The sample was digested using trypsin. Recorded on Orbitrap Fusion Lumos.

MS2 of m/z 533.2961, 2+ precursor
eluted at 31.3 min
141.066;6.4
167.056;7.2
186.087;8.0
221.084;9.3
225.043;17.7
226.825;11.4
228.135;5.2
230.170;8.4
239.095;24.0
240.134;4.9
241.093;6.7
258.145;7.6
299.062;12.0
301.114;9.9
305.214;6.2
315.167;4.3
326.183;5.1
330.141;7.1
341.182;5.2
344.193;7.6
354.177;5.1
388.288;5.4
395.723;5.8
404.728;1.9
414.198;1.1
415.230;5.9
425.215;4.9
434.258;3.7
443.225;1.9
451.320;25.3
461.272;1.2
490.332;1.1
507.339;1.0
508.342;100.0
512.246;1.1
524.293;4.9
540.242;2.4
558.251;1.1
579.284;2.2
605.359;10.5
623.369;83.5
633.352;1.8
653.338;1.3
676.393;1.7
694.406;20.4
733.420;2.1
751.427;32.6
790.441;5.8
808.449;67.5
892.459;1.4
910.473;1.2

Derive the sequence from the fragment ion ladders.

Precursor record: m/z 533.2961 | charge 2+ | neutral mass 1064.578 Da.

Take water plus a proton (19.018) as the start and read the y series from the C-terminus:
y1 451.320: +432.302 = K(+304.21)
y2 508.342: +57.022 = G
y3 623.369: +115.027 = D
y4 694.406: +71.037 = A
y5 751.427: +57.021 = G
y6 808.449: +57.022 = G
Delta mass, final y ion to intact peptide (MH+): 257.14 = a gap (could be A + W, or R + T, in either order)

b ladder from the N-terminus, baseline proton = 1.007:
b(n) 258.145: +257.138 = a gap (could be R + T, in either order)
b(n) 315.167: +57.022 = G
b(n) 443.225: +128.058 = a gap (could be Q, or A + G, in either order)
b(n) 558.251: +115.026 = D
Final b -> MH+ less water: 489.32 = a gap (could be G + K(+304.21), in either order)

The steps fix (257.138 Da)GGADGK[TMTpro], where a mass stands for residues that they leave open.

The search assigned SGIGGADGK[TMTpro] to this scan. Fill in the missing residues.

257.138 = SGI (calculated 257.138)
Whole peptide: calculated 1064.579 Da, measured 1064.578.

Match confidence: 0.99
Interpreted peaks: 186.087: int GGA | 228.135: int GIG | 240.134: b3-H2O+ | 258.145: b3+ | 301.114: int GGAD | 305.214: intact tag | 315.167: b4+ | 354.177: b5-H2O+ | 395.723: y6-H2O++ | 404.728: y6++ | 415.230: a6+ | 425.215: b6-H2O+ | 443.225: b6+ | 451.320: y1+ | 461.272: y7++ | 490.332: y2-H2O+ | 508.342: y2+ | 524.293: prec-H2O++ | 540.242: b7-H2O+ | 558.251: b7+ | 605.359: y3-H2O+ | 623.369: y3+ | 676.393: y4-H2O+ | 694.406: y4+ | 733.420: y5-H2O+ | 751.427: y5+ | 790.441: y6-H2O+ | 808.449: y6+